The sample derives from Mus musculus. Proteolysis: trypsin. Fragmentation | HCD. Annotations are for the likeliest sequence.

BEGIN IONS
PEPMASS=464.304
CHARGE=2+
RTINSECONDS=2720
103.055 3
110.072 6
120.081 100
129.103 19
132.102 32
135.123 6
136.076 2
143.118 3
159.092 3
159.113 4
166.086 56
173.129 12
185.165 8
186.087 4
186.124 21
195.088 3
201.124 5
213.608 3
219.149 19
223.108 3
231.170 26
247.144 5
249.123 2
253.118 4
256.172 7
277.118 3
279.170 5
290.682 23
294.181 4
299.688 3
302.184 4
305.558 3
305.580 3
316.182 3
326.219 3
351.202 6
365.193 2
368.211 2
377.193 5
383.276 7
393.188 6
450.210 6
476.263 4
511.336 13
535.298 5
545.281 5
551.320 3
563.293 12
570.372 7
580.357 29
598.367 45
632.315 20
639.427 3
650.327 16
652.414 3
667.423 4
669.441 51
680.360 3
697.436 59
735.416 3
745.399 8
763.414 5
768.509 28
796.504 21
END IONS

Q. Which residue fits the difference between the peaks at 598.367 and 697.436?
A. The step is 99.069; valine (V) has residue mass 99.068 and matches it.

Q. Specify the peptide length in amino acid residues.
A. It contains 8 residues.

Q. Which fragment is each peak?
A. 132.102 (y1); 231.170 (y2); 383.276 (b3); 511.336 (b4); 256.172 (b4++); 598.367 (b5); 299.688 (b5++); 697.436 (b6); 796.504 (b7); 580.357 (b5-H2O); 290.682 (b5-H2O++); 570.372 (a5); 669.441 (a6); 768.509 (a7)

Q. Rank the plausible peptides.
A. RLLQSVVI
Chance of being right: 95%